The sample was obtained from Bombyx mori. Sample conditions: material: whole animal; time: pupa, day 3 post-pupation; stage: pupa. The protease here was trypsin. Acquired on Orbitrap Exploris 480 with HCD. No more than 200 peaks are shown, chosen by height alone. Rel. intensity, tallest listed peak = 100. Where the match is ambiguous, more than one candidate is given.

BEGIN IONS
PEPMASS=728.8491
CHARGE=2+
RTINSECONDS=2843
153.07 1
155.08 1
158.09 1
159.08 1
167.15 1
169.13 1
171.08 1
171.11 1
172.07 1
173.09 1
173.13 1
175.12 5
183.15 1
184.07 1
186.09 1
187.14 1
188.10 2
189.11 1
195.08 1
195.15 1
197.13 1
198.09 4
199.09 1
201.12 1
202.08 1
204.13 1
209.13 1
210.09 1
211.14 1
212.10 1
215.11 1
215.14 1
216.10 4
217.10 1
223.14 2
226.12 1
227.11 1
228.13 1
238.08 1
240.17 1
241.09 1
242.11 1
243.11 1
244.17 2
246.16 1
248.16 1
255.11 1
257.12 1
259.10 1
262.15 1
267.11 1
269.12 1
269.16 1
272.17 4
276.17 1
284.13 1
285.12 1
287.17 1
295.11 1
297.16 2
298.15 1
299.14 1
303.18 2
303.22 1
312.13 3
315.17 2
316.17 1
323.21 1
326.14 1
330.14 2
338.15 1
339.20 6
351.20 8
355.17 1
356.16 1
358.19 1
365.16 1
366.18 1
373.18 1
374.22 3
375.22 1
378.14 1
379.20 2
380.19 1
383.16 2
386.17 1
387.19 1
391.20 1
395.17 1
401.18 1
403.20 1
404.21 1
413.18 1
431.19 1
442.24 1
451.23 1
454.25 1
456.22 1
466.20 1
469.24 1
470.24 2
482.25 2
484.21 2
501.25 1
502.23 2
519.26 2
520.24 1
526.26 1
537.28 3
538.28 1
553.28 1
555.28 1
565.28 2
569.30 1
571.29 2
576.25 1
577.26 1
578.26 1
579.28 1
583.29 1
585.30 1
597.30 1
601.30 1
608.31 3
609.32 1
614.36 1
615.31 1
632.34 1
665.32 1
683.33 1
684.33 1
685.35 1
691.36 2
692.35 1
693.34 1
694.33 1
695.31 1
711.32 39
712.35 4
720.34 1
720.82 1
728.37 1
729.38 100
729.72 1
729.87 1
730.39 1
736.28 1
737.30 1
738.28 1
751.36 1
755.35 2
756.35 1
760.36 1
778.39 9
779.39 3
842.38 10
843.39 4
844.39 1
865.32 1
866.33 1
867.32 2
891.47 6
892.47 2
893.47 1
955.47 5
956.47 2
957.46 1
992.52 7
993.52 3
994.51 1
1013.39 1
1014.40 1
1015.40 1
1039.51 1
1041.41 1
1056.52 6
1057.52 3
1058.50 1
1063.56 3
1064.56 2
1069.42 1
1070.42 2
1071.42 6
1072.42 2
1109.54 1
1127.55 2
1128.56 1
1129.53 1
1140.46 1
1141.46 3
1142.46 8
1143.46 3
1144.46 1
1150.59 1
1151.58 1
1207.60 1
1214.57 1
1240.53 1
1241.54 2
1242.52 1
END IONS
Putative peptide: AGGGSATLSM(ox)AYAGAR [0.99]
PTMs: oxidation on M10
Chemical formula: C59H97N19O22S
Calculated monoisotopic mass: 1455.6776 Da
Error: +4.1 ppm
Backbone bonds with an ion: 13 of 15
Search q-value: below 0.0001
Measured neutral mass: 1455.684 Da
Stretches of unproven order: A1-G3
Identified fragments:
  175.12 y1
  246.16 y2
  303.18 y3
  374.22 y4
  537.28 y5
  608.31 y6
  755.35 y7
  842.38 y8
  955.47 y9
  1056.52 y10
  1127.55 y11
  186.09 b3
  243.11 b4
  330.14 b5
  401.18 b6
  502.23 b7
  615.31 b8
  691.36 y7-CH4SO
  778.39 y8-CH4SO
  413.18 y8-NH3++
  891.47 y9-CH4SO
  992.52 y10-CH4SO
  1063.56 y11-CH4SO
  1109.54 y11-H2O
  1150.59 y12-CH4SO
  312.13 b5-H2O
  484.21 b7-H2O
  597.30 b8-H2O
  684.33 b9-H2O
  158.09 a3
  215.11 a4
  720.34 precursor-NH3++
  172.07 int(GGG)
  184.07 int(GGS-H2O)
  198.09 int(GSA-H2O)
  202.08 int(GGS)
  216.10 int(GSA)
  259.10 int(GGGS)
  199.09 int(GSA-H2O) isotope
  217.10 int(GSA) isotope
  375.22 y4 isotope
  609.32 y6 isotope
  692.35 y7-CH4SO isotope
  756.35 y7 isotope
  779.39 y8-CH4SO isotope
  843.39 y8 isotope
  844.39 y8 2nd isotope
  892.47 y9-CH4SO isotope
  893.47 y9-CH4SO 2nd isotope
  956.47 y9 isotope
  993.52 y10-CH4SO isotope
  1057.52 y10 isotope
  1064.56 y11-CH4SO isotope
  1128.56 y11 isotope